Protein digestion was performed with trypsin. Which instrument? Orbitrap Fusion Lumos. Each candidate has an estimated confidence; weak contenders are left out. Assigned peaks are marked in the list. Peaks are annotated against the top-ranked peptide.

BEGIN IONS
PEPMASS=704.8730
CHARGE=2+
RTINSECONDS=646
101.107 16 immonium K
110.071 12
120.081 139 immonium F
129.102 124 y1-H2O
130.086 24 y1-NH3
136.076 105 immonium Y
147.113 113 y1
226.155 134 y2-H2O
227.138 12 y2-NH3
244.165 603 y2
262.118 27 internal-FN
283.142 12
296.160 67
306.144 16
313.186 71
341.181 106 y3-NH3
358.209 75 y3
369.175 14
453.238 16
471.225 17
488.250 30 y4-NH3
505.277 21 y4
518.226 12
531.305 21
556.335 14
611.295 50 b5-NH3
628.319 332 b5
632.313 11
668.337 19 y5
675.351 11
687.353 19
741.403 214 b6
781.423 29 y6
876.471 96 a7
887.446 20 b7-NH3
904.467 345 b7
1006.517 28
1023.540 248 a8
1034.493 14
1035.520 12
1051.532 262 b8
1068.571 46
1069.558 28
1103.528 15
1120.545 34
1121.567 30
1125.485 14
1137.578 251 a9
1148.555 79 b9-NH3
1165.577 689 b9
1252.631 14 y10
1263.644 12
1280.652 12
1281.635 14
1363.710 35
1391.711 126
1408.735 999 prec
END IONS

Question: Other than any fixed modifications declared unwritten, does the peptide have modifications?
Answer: No modifications to list.

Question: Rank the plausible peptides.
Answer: RLWGDIYFNPK
Confidence: secure, 99%

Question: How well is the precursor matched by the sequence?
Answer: The m/z calculates to 704.8722, so the error is +1.1 ppm.

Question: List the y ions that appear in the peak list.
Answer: y1, y2, y3, y4, y5, y6 and y10.

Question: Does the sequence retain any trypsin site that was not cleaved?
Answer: 1; cleavage was missed after R1.

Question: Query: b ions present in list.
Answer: b5, b6, b7, b8 and b9.